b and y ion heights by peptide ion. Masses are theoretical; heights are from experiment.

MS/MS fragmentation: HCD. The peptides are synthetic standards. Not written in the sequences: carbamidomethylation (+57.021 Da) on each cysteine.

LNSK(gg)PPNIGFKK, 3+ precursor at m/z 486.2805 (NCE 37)
1) 900.53	100 "y8"
2) 479.30	40 "y4"
3) 803.48	35 "y7"
4) 450.77	26 "y8(2+)"
5) 228.13	24 "b2"
6) 592.38	18 "y5"
7) 275.21	16 "y2"
8) 706.42	15 "y6"
9) 147.11	13 "y1"
10) 402.24	7 "y7(2+)"
11) 315.17	5 "b3"
12) 557.30	5 "b4"
13) 571.84	4 "y9(2+)"
14) 654.36	2 "b5"
15) 672.38	2 "y11(2+)"
16) 865.45	2 "b7"
17) 296.69	1 "y5(2+)"

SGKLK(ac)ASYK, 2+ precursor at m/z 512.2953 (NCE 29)
1) 751.43	100 "y6"
2) 638.35	69 "y5"
3) 440.27	63 "y7(2+)"
4) 468.78	39 "y8(2+)"
5) 147.11	38 "y1"
6) 386.24	31 "b4"
7) 468.25	30 "y4"
8) 310.18	19 "y2"
9) 273.16	18 "b3"
10) 397.21	18 "y3"
11) 714.41	16 "b7"
12) 556.35	15 "b5"
13) 877.48	13 "b8"
14) 627.38	12 "b6"
15) 879.53	9 "y7"
16) 145.06	6 "b2"
17) 357.71	2 "b7(2+)"

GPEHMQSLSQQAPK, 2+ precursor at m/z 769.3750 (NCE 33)
1) 244.17	100 "y2"
2) 627.82	44 "y11(2+)"
3) 1117.57	34 "y10"
4) 1294.58	32 "b12"
5) 986.53	30 "y9"
6) 552.22	26 "b5"
7) 858.47	26 "y8"
8) 315.20	24 "y3"
9) 421.18	22 "b4"
10) 680.28	16 "b6"
11) 147.11	14 "y1"
12) 658.35	14 "y6"
13) 880.40	14 "b8"
14) 1223.55	14 "b11"
15) 740.86	12 "y13(2+)"
16) 443.26	8 "y4"
17) 1095.49	8 "b10"
18) 155.08	6 "b2"
19) 571.32	6 "y5"
20) 767.31	6 "b7"
21) 771.44	6 "y7"
22) 967.43	6 "b9"
23) 1254.63	6 "y11"
24) 284.12	4 "b3"
25) 612.28	4 "b11(2+)"
26) 1383.67	4 "y12"
27) 692.34	2 "y12(2+)"

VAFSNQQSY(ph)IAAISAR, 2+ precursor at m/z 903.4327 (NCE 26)
1) 333.19	100 "y3"
2) 1031.49	58 "y9"
3) 818.38	40 "y14(2+)"
4) 588.35	38 "y6"
5) 517.31	34 "y5"
6) 446.27	31 "y4"
7) 701.43	21 "y7"
8) 944.46	19 "y8"
9) 744.85	17 "y13(2+)"
10) 1401.65	12 "y12"
11) 647.31	11 "b6"
12) 519.26	10 "b5"
13) 1159.55	10 "y10"
14) 246.16	9 "y2"
15) 318.18	9 "b3"
16) 775.37	9 "b7"
17) 1488.68	9 "y13"
18) 1218.52	8 "b10"
19) 1360.59	8 "b12"
20) 1473.68	8 "b13"
21) 171.11	7 "b2"
22) 175.12	7 "y1"
23) 701.33	7 "y12(2+)"
24) 853.90	7 "y15(2+)"
25) 405.21	6 "b4"
26) 644.31	6 "y11(2+)"
27) 1289.56	6 "b11"
28) 1105.44	5 "b9"
29) 1287.61	4 "y11"
30) 862.41	3 "b8"